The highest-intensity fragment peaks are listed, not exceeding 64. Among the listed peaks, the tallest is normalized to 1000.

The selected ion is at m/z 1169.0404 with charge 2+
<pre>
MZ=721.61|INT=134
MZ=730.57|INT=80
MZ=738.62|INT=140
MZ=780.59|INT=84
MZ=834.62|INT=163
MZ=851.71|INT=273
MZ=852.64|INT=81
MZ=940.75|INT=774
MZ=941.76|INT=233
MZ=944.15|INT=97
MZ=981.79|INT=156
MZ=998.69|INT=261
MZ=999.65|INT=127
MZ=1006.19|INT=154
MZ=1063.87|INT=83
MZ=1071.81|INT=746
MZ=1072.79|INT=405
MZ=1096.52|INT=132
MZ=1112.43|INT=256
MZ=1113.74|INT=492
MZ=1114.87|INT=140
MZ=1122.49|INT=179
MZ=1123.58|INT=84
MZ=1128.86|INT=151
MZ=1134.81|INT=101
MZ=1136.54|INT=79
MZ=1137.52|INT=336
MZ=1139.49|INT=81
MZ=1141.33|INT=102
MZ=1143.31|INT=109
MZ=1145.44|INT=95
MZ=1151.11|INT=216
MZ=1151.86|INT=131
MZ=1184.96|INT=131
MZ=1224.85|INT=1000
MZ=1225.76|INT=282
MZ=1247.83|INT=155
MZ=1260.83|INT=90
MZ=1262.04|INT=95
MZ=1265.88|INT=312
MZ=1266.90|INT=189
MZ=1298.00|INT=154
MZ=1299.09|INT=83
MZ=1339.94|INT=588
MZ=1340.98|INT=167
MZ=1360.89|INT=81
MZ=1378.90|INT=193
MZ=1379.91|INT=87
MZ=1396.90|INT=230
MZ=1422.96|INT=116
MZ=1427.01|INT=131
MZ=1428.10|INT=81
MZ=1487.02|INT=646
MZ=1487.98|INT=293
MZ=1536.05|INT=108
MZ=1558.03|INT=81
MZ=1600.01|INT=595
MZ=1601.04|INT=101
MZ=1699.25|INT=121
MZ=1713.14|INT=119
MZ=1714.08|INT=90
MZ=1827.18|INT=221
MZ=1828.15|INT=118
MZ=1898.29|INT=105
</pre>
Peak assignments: 721.61 (b(7)-NH3); 738.62 (b(7)); 780.59 (y(6)); 834.62 (y(7)-NH3 or b(8)-NH3); 851.71 (y(7) or b(8)); 940.75 (y(16)-H2O²⁺); 981.79 (b(9)-NH3); 998.69 (y(8) or b(9)); 1006.19 (y(17)²⁺); 1063.87 (y(18)²⁺); 1112.43 (y(19)²⁺); 1113.74 (b(10)); 1114.87 (b(10) 13C); 1224.85 (y(10)); 1225.76 (y(10) 13C); 1339.94 (y(11) or b(12)); 1487.02 (b(13) or y(12)); 1558.03 (b(14)); 1600.01 (y(13)); 1601.04 (y(13) 13C); 1713.14 (y(14)); 1714.08 (y(14) 13C); 1827.18 (y(15)); 1828.15 (y(15) 13C); 1898.29 (y(16))
Putative peptide: NPDLANLLM(+15.99)DPEFATEM(+15.99)VER (confidence 0.99)
Mods: oxidation on M9 and oxidation on M17; Formula: C99H157N25O36S2; Calculated mass: 2336.0664 Da; Error: -0.1 ppm; Intensity explained: 53%; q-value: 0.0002; Species: Selaginella moellendorffii; Precursor neutral mass: 2336.066 Da; Order not shown by the fragments: L8-D10, P11-A14, T15-R20

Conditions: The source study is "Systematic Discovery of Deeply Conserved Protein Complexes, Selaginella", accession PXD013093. The origin of the sample is Selaginella moellendorffii. Recorded for this sample: run type: fraction series; material: green tissue; extract: native protein extract, size exclusion chromatography; fraction: SEC fraction 12. Digest: trypsin. Instrument used: Orbitrap Fusion Lumos. Fragment m/z values are accurate only to about 0.5.